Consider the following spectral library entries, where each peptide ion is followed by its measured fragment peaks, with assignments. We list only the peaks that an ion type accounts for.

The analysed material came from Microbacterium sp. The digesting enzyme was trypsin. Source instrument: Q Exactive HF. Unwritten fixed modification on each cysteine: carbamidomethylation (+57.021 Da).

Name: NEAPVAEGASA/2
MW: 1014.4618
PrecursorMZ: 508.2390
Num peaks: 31
72.081 13 imm(V)
84.045 3 imm(E-H2O)
87.056 5 a1
90.056 13 y1
102.055 18 imm(E)
159.077 21 y2-H2O
177.087 100 y2
216.098 29 a2
226.082 12 b2-H2O
227.066 4 b2-NH3
230.112 3 y3-H2O
244.093 60 b2
258.108 15 int AEG
268.166 25 int APV
287.136 10 a3
297.118 5 b3-H2O
298.103 5 b3-NH3
315.130 35 b3
329.146 3 int AEGA
339.203 3 int APVA
397.208 17 int EAPV
416.182 3 y5-H2O
454.230 5 int PVAEG
487.214 3 y6-H2O
511.252 14 b5
525.269 8 int PVAEGA
582.291 16 b6
683.334 12 y8-H2O
701.343 4 y8
751.330 4 b8-NH3
768.355 12 b8
Certainty: very high, 99%